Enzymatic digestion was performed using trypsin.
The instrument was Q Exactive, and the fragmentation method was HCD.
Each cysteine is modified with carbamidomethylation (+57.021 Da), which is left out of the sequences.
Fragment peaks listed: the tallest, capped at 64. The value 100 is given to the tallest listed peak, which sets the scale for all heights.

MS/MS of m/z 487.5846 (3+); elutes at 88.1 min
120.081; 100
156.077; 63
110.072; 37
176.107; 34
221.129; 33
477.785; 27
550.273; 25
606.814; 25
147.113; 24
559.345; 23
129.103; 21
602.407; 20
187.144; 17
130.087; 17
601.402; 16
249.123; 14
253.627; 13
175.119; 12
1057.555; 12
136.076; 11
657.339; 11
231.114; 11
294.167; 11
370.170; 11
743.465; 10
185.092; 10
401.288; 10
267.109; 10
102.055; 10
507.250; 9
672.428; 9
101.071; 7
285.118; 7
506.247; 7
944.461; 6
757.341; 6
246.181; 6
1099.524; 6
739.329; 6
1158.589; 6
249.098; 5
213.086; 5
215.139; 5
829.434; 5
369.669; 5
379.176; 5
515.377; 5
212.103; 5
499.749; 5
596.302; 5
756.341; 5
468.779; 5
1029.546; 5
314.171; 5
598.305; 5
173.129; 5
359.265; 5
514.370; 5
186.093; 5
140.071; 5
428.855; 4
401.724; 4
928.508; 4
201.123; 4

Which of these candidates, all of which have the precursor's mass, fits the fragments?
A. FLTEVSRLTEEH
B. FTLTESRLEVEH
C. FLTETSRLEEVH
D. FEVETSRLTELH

Best fit: B
Matches (b and y ions) = 5 for A, 7 for B, 4 for C and 2 for D.

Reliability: secure, 99%
Assigned peaks:
mz,ion
102.055,immonium E
110.072,immonium H
120.081,immonium F
156.077,y1
187.144,TL-CO internal
215.139,TL internal
221.129,a2
231.114,b2-H2O
249.123,b2
267.109,y2-H2O
285.118,y2
499.749,y8++
550.273,y9++
598.305,y10-NH3++
606.814,y10++
657.339,y11++